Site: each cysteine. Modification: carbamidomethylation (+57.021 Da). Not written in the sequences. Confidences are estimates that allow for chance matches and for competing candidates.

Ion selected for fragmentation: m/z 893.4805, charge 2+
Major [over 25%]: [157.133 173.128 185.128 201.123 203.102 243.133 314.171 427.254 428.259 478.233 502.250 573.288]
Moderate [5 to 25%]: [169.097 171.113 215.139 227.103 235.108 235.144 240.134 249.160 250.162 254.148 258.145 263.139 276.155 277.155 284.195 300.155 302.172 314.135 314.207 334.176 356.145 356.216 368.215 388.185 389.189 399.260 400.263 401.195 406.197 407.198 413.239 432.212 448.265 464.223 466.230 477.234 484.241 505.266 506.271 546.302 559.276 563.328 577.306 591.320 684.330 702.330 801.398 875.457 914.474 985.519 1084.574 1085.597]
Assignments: 276.155 [y2+ +EK] | 502.250 [y4+ +PE] | 573.288 [y5+ +A] | 702.330 [y6+ +E] | 801.398 [y7+ +V] | 914.474 [y8+ +I] | 985.519 [y9+ +A] | 201.123 [b2+ +SL] | 314.207 [b3+ +L] | 258.145 [y2-H2O+] | 484.241 [y4-H2O+] | 173.128 [a2+] | 284.195 [int LLG] | 300.155 [int EVA] | 356.145 [int PEE] | 413.239 [int EVAI]
Proposed sequence: SLLGTTEVAIVEAPEEK
Certainty: 99%
Modified residues: none
Elemental formula: C78H132N18O29
Error: +3.2 ppm
Explained intensity: 35%
Species: Madurella mycetomatis

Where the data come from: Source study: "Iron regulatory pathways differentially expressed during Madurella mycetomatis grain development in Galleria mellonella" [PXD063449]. In terms of species, the sample is from Madurella mycetomatis. Madurella mycetomatis grain formation was studied in a Galleria mellonella larval infection model by transcriptomics. Recorded for this sample: strain: MM55; material: mycelia; treatment: iron limitation; time: 7 days; medium: iron-deplete yeast nitrogen base with glucose and glutamine, pH 6.5; extract: SDS lysate, FASP tryptic digest. Protease for the digest: trypsin. The mass spectrometer used was Q Exactive, with HCD as the fragmentation method.